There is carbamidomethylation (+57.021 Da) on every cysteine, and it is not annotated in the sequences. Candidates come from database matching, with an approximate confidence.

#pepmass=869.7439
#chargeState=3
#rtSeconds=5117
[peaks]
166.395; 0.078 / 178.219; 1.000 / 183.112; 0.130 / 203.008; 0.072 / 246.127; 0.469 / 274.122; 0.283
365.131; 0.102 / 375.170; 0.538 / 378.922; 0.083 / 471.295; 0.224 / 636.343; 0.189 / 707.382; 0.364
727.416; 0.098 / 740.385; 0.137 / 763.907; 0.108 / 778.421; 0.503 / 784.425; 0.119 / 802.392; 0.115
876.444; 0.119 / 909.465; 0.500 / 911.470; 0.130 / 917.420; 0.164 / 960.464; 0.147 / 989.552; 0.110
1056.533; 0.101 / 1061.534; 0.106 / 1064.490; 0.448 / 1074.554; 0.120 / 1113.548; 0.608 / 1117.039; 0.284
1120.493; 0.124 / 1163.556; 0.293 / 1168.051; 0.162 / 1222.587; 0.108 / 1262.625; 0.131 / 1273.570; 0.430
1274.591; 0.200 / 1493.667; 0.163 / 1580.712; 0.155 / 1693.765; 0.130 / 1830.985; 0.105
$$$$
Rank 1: CLTPEK[+114.0429]ALSGYCGFMAANLYAR
Estimated probability: 99%
Calculated mass: 2606.2080 Da; Error: +0.7 ppm; Matched intensity: 51%; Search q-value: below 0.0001; Residues whose order the peaks leave open: C1-L2, P4-A7, G10-Y11, N18-R22
Peaks accounted for: 246.127: a2; 274.122: b2; 365.131: int. CGF; 375.170: b3; 636.343: y5; 707.382: y6; 778.421: y7; 909.465: y8; 1056.533: y9; 1113.548: y10; 1117.039: y19^2; 1273.570: y11; 1493.667: y13; 1580.712: y14; 1693.765: y15

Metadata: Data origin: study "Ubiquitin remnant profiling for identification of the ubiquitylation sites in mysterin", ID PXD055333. Sample: Homo sapiens. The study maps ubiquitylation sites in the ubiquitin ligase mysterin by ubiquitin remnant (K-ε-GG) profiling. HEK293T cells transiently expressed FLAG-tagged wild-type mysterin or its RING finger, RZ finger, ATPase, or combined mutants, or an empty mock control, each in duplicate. Sample details: strain: HEK293T; material: cells; genotype: mysterin RING finger mutant (H4014N) overexpression; extract: K-ε-GG ubiquitin remnant peptide enrichment. enzyme=trypsin. Tandem mass spectra were obtained on Orbitrap Fusion Lumos by means of HCD fragmentation.